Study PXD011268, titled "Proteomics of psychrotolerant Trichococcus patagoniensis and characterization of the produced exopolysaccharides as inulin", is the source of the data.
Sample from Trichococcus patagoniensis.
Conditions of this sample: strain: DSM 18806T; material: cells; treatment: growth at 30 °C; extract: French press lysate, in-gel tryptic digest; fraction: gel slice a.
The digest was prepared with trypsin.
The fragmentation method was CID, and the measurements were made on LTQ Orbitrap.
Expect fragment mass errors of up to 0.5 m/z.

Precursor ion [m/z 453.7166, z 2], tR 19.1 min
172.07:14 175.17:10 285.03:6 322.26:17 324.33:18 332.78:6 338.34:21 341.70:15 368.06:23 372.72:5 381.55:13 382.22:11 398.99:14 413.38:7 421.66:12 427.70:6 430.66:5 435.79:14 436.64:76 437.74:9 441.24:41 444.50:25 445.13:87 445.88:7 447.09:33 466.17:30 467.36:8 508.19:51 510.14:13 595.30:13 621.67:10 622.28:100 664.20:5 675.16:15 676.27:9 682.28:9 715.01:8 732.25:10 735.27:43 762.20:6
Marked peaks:
- 622.28: y4
- 445.13: parent-H2O²⁺
- 508.19: y3
- 735.27: y5
- 368.06: y5²⁺
- 322.26: y2
- 172.07: b2
- 382.22: b4-NH3
- 732.25: b6
- 175.17: y1
- 285.03: b3
ID: GNINWM(ox)R
Conf.: 0.99
PTMs: oxidation on M6
Theoretical neutral mass: 905.4178 Da
Matched intensity: 45%
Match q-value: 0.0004
Protein: Glutamate synthase (NADH) large subunit (C8U37_10539, A0A2T5IMV9)
Protein positions: 264-270
Neutral mass: 905.419 Da